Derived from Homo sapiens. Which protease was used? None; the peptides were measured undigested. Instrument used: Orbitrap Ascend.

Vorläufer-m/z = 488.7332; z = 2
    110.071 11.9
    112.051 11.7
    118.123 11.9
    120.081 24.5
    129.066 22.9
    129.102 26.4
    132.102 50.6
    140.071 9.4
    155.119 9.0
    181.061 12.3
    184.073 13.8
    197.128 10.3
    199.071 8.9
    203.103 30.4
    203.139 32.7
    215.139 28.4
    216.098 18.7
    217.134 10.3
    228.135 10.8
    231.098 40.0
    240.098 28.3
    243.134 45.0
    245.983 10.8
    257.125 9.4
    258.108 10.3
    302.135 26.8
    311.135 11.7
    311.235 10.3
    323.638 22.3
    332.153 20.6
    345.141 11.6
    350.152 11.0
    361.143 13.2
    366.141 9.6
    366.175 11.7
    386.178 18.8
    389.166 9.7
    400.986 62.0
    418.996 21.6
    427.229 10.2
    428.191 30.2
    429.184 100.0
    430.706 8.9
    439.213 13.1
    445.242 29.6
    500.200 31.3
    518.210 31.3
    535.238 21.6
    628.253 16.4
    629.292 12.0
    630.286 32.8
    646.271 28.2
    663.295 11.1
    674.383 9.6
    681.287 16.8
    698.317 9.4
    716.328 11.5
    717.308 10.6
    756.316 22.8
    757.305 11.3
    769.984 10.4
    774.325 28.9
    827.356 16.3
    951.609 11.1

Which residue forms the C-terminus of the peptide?
Residue: leucine or isoleucine (L/I).

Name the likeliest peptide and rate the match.
TEASEQQAL (very strong, 99%)

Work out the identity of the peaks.
y1+	132.10
a2+	203.10
y2+	203.14
b2+	231.10
b3+	302.14
internal SEQ	345.14
b4+	389.17
b5-H2O+	500.20
b5+	518.21
b6-H2O+	628.25
b6+	646.27
b7-H2O+	756.32
b7-NH3+	757.31
b7+	774.33
b8-H2O+	827.36